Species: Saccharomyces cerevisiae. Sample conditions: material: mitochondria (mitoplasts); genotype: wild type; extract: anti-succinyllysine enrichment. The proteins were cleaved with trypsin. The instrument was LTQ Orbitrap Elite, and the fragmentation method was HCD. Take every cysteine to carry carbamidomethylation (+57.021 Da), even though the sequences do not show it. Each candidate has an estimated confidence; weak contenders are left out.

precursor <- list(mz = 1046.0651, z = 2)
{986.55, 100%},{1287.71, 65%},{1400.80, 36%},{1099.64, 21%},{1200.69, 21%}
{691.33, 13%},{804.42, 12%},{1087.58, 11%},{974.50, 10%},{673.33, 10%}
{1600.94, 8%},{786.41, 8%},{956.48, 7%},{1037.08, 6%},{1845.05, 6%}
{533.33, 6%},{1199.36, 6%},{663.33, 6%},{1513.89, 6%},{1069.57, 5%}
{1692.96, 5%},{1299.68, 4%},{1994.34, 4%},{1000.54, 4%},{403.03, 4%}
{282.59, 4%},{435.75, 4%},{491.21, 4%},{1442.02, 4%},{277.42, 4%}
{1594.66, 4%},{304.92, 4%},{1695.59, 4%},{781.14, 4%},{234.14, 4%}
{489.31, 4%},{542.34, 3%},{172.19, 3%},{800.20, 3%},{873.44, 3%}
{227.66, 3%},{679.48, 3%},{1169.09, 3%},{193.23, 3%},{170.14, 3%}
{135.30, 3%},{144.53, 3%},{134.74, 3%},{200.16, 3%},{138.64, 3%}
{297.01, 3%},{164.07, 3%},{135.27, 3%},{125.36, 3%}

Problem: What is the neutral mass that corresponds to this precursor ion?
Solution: Subtract 1.00728 from the m/z and multiply the result by 2: 2090.116 Da.

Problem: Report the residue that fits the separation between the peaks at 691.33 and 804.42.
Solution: Peak-to-peak difference 113.09; matches leucine or isoleucine (L/I), residue mass 113.08.

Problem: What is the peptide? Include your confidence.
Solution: FVDESLLSTLPAGK[Succinyl]SLVSK
Match probability: 0.99

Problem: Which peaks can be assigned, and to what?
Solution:
| m/z | ion |
|---|---|
| 986.55 | y9 |
| 1287.71 | y12 |
| 1400.80 | y13 |
| 1099.64 | y10 |
| 1200.69 | y11 |
| 691.33 | b6 |
| 804.42 | b7 |
| 1087.58 | b10-18 |
| 974.50 | b9-18 |
| 673.33 | b6-18 |
| 1600.94 | y15 |
| 786.41 | b7-18 |
| 533.33 | y5 |
| 1513.89 | y14 |
| 491.21 | b4 |
| 234.14 | y2 |
| 873.44 | b8-18 |

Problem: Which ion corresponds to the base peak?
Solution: m/z 986.55 is identified as y9, representing the last 9 residues (PAGKSLVSK), charge 1+.

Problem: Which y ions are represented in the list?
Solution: y2, y5, y9, y10, y11, y12, y13, y14 and y15.

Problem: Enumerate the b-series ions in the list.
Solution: b4, b6 and b7.